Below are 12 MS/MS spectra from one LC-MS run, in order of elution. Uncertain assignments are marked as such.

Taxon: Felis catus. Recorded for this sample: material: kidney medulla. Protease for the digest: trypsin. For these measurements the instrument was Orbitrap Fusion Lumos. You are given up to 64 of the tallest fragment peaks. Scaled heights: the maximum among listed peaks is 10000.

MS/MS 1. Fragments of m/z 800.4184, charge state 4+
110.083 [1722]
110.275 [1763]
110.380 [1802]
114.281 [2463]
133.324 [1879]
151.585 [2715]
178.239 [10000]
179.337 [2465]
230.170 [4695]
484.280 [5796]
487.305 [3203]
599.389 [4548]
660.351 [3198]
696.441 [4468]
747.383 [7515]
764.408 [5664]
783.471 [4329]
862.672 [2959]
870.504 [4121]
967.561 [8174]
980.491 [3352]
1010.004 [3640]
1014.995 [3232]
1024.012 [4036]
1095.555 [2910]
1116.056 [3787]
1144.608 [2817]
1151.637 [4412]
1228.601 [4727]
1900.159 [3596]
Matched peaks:
599.389	y5
696.441	y6 +P
783.471	y7 +S
870.504	y8 +S
967.561	y9 +P
484.280	y9++
1151.637	y11 +PS
660.351	b4
747.383	b5 +S
980.491	b14++
1024.012	b15++ +S
1116.056	b17++ +PS
1014.995	b15-H2O++
487.305	int(EK[TMT6plex])
230.170	intact tag
Putative peptide: [TMT6plex]-SQSQSPAEAEK[TMT6plex]PTC[Carbamidomethyl]SPSPSSPPLLTR selected as M+1, 90%
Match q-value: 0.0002
Taxon: Felis catus

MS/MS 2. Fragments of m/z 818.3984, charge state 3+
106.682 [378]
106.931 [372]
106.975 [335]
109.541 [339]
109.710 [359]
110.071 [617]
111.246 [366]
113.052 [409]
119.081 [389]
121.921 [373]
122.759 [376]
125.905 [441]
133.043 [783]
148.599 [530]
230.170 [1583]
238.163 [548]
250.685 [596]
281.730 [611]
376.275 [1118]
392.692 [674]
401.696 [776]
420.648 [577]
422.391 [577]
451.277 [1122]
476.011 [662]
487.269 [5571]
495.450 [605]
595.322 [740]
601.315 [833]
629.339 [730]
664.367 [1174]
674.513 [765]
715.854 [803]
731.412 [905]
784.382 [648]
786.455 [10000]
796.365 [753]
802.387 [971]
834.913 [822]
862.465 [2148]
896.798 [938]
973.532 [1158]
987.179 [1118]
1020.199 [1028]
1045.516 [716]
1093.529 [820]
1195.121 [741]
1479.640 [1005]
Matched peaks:
376.275	y1 +K[TMT6plex]
664.367	y3 +C[Carbamidomethyl]Q
862.465	y5 +PT
1093.529	y7 +AC[Carbamidomethyl]
1479.640	y10 +PEC[Carbamidomethyl]
973.532	b6
487.269	b6++
715.854	b10++
133.043	immonium C(cam)
230.170	intact tag
Putative peptide: [TMT6plex]-DFRPIDPEC[Carbamidomethyl]AC[Carbamidomethyl]PTC[Carbamidomethyl]QK[TMT6plex] selected as M+1, 70%

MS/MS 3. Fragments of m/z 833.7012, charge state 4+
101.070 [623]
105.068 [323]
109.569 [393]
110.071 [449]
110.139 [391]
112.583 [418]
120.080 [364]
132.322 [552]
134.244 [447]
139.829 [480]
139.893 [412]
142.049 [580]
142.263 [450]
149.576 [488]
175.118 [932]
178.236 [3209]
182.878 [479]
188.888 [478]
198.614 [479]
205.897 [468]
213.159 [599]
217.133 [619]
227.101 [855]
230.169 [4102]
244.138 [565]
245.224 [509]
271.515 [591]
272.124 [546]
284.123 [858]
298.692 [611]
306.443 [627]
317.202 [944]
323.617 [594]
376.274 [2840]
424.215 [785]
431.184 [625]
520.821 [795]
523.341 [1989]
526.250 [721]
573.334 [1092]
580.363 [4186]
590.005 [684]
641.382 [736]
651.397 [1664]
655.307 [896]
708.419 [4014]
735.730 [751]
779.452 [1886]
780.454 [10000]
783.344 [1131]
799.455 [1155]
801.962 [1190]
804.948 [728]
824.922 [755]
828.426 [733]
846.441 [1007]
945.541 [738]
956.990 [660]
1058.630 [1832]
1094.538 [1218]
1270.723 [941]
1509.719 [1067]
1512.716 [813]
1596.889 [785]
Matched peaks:
376.274	y1 +K[TMT6plex]
523.341	y2 +F
580.363	y3 +G
651.397	y4 +A
708.419	y5 +G
779.452	y6 +A
945.541	b7
1058.630	b8 +L
1270.723	b10 +PD
1596.889	b13 +VQV
272.124	b3-H2O
520.821	b8-H2O++
284.123	int(PEG)
526.250	int(PEGEL)
101.070	immonium Q
120.080	immonium F
230.169	intact tag
Putative peptide: TSTVAQK[TMT6plex]LPDVQVPEGELQESSAGAGFK[TMT6plex], 90%
Precursor error: +1.3 ppm
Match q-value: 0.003
Taxon: Felis catus

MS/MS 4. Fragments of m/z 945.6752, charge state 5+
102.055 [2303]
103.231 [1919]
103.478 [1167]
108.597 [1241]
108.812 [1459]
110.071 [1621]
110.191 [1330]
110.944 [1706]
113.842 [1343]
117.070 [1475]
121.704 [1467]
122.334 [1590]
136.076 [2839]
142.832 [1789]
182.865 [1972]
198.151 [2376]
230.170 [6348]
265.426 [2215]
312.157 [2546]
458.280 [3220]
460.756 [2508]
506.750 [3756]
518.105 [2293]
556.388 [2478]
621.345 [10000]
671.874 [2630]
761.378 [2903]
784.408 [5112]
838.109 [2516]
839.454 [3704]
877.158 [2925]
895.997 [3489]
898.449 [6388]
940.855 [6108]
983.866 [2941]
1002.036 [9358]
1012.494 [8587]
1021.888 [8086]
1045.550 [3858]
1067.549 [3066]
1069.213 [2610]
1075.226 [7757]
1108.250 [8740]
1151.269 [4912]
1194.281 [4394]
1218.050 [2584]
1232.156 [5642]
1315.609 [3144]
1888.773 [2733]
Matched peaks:
839.454	y9++
895.997	y10++ +I
1002.036	y12++ +PD
1045.550	y13++ +S
1232.156	y16++ +PYL
940.855	y17+++ +K[TMT6plex]
983.866	y18+++ +E
1021.888	y20+++ +GG
1075.226	y21+++ +C[Carbamidomethyl]
1108.250	y22+++ +V
1151.269	y23+++ +E
1194.281	y24+++ +E
458.280	b2 +[TMT6plex]-DI
621.345	b3 +Y
784.408	b4 +Y
898.449	b5 +N
1012.494	b6 +N
102.055	immonium E
110.071	immonium H
136.076	immonium Y
230.170	intact tag
Putative peptide: [TMT6plex]-DIYYNNMEEVC[Carbamidomethyl]GGEK[TMT6plex]PYLSPDILEEK[TMT6plex]HC[Carbamidomethyl]EFK[TMT6plex] selected as M+1, 99%
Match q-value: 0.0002
Taxon: Felis catus

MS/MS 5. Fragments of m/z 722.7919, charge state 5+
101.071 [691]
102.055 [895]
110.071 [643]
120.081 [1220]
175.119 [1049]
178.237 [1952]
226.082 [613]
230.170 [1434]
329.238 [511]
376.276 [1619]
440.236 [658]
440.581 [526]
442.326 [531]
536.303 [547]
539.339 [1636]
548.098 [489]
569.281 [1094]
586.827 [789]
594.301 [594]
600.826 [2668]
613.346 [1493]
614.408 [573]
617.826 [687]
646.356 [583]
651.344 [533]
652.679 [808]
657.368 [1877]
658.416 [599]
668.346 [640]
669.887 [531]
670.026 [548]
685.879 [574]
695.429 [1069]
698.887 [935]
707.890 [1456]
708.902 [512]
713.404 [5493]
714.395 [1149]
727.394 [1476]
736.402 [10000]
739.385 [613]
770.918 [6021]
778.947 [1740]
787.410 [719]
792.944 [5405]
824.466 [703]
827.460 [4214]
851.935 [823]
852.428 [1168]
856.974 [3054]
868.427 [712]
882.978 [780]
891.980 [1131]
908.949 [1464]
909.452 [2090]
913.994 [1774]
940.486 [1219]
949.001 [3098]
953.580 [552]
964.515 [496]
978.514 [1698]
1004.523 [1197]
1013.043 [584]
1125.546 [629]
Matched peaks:
175.119	y1 +R
440.236	y3 +HQ
569.281	y4 +E
668.346	y5 +V
739.385	y6 +A
868.427	y7 +E
613.346	y8++ +K[TMT6plex]
669.887	y9++ +L
713.404	y10++ +S
770.918	y11++ +D
827.460	y12++ +L
891.980	y13++ +E
949.001	y14++ +N
329.238	b1 +[TMT6plex]-V
442.326	b2 +I
536.303	b7++
600.826	b8++ +E
657.368	b9++ +I
707.890	b10++ +T
736.402	b11++ +G
792.944	b12++ +L
856.974	b13++ +Q
913.994	b14++ +N
978.514	b15++ +E
882.978	y13-H2O++
940.486	y14-NH3++
1004.523	y15-NH3++
698.887	b10-H2O++
727.394	b11-H2O++
101.071	immonium Q
102.055	immonium E
110.071	immonium H
230.170	intact tag
Putative peptide: [TMT6plex]-VISEREQEITGLQNELDSLK[TMT6plex]EAVEHQR selected as M+1, 99%
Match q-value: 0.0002
Taxon: Felis catus

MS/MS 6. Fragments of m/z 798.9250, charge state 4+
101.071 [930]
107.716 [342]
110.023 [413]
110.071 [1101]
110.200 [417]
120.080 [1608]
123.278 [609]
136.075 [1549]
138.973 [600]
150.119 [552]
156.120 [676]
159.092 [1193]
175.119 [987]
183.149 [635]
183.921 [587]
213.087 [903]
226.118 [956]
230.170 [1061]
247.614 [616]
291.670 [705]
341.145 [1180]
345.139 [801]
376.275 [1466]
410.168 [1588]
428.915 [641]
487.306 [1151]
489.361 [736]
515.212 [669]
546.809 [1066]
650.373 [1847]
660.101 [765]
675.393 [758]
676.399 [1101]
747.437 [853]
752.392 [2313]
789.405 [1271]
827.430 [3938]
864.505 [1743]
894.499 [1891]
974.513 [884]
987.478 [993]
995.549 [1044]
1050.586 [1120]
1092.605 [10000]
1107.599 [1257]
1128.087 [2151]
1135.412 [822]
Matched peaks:
175.119	y1 +R
676.399	y6
747.437	y7 +A
894.499	y8 +F
995.549	y9 +T
1092.605	y10 +P
546.809	y10++
487.306	b2 +EK[TMT6plex]
650.373	b3 +Y
864.505	b5 +LT
1050.586	b6 +W
1107.599	b7 +G
752.392	y14-H2O++
213.087	int(PD)
341.145	int(PDQ)
101.071	immonium Q
120.080	immonium F
136.075	immonium Y
159.092	immonium W
230.170	intact tag
Putative peptide: EK[TMT6plex]YLTWGPLQEPDQSVPTFATTSVLR, 90%
Precursor error: +0.1 ppm
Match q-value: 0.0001

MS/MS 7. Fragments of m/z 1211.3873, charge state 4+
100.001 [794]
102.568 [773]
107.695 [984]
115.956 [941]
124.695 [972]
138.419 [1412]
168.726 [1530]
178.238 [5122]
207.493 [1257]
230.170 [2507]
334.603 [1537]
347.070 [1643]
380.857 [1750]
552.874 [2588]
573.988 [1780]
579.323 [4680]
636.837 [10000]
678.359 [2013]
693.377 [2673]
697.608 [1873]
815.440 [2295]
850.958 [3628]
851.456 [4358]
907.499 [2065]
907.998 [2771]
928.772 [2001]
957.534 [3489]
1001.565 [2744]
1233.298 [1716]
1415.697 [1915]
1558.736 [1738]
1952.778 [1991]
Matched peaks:
678.359	y6
579.323	b6++
636.837	b7++ +D
693.377	b8++ +L
815.440	b10++ +PF
850.958	b11++ +A
907.499	b12++ +I
230.170	intact tag
851.456	b11++ M+1
907.998	b12++ M+1
Putative peptide: [TMT6plex]-TC[Carbamidomethyl]PK[TMT6plex]PDDLPFAIVVPVK[TMT6plex]ASYDPGEQIVYSC[Carbamidomethyl]QPGYVSR selected as M+2, 40%; alternatively [TMT6plex]-TC[Carbamidomethyl]PK[TMT6plex]PDDLPFAIVVPVK[TMT6plex]ASYDPGEQ[Deamidated]IVYSC[Carbamidomethyl]QPGYVSR selected as M+1, 10%; alternatively [TMT6plex]-TC[Carbamidomethyl]PK[TMT6plex]PDDLPFAIVVPVK[TMT6plex]ASYDPGEQIVYSC[Carbamidomethyl]Q[Deamidated]PGYVSR selected as M+1, 10%
The extra dalton could be deamidation or an isotope peak.

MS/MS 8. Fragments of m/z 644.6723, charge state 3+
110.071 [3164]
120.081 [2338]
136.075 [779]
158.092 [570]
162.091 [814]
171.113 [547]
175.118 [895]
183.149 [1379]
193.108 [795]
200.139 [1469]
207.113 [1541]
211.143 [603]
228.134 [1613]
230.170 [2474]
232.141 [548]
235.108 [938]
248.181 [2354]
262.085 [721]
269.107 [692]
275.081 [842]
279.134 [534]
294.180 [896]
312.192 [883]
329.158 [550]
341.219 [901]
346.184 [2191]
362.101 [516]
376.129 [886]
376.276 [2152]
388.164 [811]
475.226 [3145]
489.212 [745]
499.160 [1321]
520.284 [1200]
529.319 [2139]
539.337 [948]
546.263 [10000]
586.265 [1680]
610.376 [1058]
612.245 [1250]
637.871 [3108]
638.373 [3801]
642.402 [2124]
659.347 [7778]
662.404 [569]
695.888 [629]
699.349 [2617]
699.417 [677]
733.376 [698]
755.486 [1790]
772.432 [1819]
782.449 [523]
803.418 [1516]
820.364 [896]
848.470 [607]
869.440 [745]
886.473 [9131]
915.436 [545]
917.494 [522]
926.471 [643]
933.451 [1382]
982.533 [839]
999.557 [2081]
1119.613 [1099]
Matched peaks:
175.118	y1 +R
232.141	y2 +G
346.184	y3 +N
475.226	y4 +E
546.263	y5 +A
659.347	y6 +L
772.432	y7 +L
886.473	y8 +N
999.557	y9 +I
235.108	b2 +FS
820.364	b7
933.451	b8 +L
158.092	y1-NH3
329.158	y3-NH3
869.440	y8-NH3
982.533	y9-NH3
915.436	b8-H2O
207.113	a2
183.149	int(PL-CO)
200.139	int(NL-CO)
211.143	int(PL)
228.134	int(NL)
262.085	int(TC[Carbamidomethyl])
275.081	int(C[Carbamidomethyl]N)
294.180	int(PLT-H2O)
312.192	int(PLT)
341.219	int(NLI)
376.129	int(TC[Carbamidomethyl]N)
388.164	int(C[Carbamidomethyl]NL)
489.212	int(LTC[Carbamidomethyl]N)
586.265	int(PLTC[Carbamidomethyl]N)
699.349	int(PLTC[Carbamidomethyl]NL)
120.081	immonium F
Putative peptide: FSPLTC[Carbamidomethyl]NLINLLAENGR, 99%
Precursor error: +0.8 ppm
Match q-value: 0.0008
Taxon: Felis catus

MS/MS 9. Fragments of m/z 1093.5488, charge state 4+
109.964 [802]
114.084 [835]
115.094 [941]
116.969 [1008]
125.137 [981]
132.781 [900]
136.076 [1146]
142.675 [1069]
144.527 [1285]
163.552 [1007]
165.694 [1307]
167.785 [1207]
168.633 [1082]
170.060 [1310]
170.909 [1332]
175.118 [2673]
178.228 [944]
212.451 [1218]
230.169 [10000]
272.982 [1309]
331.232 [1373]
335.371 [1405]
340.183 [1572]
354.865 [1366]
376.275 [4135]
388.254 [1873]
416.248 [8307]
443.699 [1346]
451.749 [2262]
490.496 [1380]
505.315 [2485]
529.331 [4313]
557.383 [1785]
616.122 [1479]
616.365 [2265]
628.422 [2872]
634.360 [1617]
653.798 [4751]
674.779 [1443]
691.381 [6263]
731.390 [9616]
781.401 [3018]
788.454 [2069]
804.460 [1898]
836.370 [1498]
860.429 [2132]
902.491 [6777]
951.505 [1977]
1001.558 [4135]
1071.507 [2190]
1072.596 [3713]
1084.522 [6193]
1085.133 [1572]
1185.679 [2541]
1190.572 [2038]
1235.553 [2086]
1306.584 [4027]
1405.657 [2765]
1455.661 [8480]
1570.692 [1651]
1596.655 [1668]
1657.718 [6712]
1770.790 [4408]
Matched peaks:
376.275	y1 +K[TMT6plex]
505.315	y2 +E
634.360	y3 +E
691.381	y4 +G
804.460	y5 +L
1190.572	y19++
557.383	b3 +[TMT6plex]-LTL
628.422	b4 +A
788.454	b5 +C[Carbamidomethyl]
902.491	b7 +GG
1001.558	b8 +V
1072.596	b9 +A
1185.679	b10 +L
136.076	immonium Y
230.169	intact tag
Putative peptide: [TMT6plex]-LTLAC[Carbamidomethyl]GGVALNSFDDLNPDC[Carbamidomethyl]LGHAGLVYEYTLGEEK[TMT6plex] selected as M+1, 90%
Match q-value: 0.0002
Taxon: Felis catus

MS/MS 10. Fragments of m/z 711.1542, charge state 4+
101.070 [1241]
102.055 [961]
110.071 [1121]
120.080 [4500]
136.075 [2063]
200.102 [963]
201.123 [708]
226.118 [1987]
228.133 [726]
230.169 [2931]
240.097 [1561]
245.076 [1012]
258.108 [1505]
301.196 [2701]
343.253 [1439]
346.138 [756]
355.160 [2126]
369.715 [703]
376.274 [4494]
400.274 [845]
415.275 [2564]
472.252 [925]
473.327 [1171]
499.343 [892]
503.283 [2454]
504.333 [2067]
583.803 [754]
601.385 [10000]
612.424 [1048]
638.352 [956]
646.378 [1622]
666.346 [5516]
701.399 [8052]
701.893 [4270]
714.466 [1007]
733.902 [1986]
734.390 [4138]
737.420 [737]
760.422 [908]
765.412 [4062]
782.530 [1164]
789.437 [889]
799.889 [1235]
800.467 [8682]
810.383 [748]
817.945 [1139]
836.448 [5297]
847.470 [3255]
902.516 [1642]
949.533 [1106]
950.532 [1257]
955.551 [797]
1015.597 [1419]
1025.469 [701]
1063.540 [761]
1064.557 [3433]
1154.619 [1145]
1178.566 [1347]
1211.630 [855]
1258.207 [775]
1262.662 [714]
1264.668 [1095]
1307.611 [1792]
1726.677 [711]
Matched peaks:
376.274	y1 +K[TMT6plex]
504.333	y2 +Q
601.385	y3 +P
301.196	y3++
714.466	y4 +L
400.274	b2 +[TMT6plex]-GL
499.343	b3 +V
701.399	b5 +SD
800.467	b6 +V
1154.619	b9 +PQE
355.160	int(PQE)
101.070	immonium Q
102.055	immonium E
120.080	immonium F
230.169	intact tag
Putative peptide: [TMT6plex]-GLVSDVPQELQAVAQQFSLPQK[TMT6plex] selected as M+1, 90%
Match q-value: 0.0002
Taxon: Felis catus

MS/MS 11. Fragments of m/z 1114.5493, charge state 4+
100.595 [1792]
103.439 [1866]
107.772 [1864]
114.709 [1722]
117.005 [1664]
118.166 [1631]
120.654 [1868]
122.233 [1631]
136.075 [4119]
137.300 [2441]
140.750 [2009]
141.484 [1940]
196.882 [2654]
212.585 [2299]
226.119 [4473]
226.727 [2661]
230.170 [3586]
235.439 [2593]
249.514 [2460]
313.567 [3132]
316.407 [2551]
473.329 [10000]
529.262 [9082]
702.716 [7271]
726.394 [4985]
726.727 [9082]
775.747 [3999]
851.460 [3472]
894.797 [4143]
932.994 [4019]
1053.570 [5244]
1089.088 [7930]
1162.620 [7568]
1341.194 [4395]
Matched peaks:
529.262	y5
851.460	b10++
932.994	b11++ +Y
1053.570	b13++ +LQ
702.716	b13+++
1089.088	b14++ +A
726.394	b14+++
1162.620	b15++ +F
1341.194	b18++ +LED
226.119	int(PQ)
136.075	immonium Y
230.170	intact tag
726.727	b14+++ M+1
Putative peptide: [TMT6plex]-K[TMT6plex]EPEERPTFEYLQAFLEDYFTSTEPQYQPGENL selected as M+1, 60%

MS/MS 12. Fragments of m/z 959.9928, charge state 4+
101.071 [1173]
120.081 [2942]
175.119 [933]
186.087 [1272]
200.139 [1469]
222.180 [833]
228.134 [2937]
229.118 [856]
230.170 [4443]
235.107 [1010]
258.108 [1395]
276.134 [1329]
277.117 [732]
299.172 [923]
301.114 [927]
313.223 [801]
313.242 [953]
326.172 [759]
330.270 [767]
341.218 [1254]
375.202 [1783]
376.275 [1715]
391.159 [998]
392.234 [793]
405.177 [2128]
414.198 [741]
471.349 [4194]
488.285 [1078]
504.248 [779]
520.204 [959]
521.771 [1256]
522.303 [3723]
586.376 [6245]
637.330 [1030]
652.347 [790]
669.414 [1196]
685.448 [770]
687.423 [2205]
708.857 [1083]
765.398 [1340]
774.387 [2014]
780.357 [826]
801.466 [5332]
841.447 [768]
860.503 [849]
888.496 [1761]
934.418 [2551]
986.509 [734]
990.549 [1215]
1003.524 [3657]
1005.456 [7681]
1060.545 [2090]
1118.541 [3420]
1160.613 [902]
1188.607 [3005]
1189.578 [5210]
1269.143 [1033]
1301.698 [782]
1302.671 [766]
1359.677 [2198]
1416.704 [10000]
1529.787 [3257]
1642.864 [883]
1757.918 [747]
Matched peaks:
175.119	y1 +R
522.303	y4 +SFL
637.330	y5 +D
774.387	y6 +H
934.418	y7 +C[Carbamidomethyl]
1005.456	y8 +A
1118.541	y9 +I
1189.578	y10 +A
1302.671	y11 +L
1359.677	y12 +G
1529.787	y14 +IG
765.398	y14++
1642.864	y15 +L
471.349	b2 +K[TMT6plex]L
586.376	b3 +D
687.423	b4 +T
801.466	b5 +N
888.496	b6 +S
1003.524	b7 +D
1060.545	b8 +G
1188.607	b9 +Q
1301.698	b10 +L
1416.704	b11 +D
708.857	b11++
669.414	b4-H2O
392.234	b5-H2O++
521.771	b8-H2O++
330.270	a1
860.503	a6
1160.613	a9
186.087	int(GQ)
200.139	int(LN-CO)
228.134	int(LN)
229.118	int(LD)
235.107	int(SF)
258.108	int(QE)
276.134	int(FQ)
277.117	int(EF)
299.172	int(GQL)
301.114	int(DGQ)
341.218	int(LNL)
375.202	int(FLN)
391.159	int(DFQ)
405.177	int(FQE)
414.198	int(DGQL)
488.285	int(FLNL)
504.248	int(QLDF)
520.204	int(DFQE)
101.071	immonium Q
120.081	immonium F
230.170	intact tag
Putative peptide: K[TMT6plex]LDTNSDGQLDFQEFLNLIGGLAIAC[Carbamidomethyl]HDSFLR, 99%
Precursor error: +0.4 ppm
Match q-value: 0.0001
Taxon: Felis catus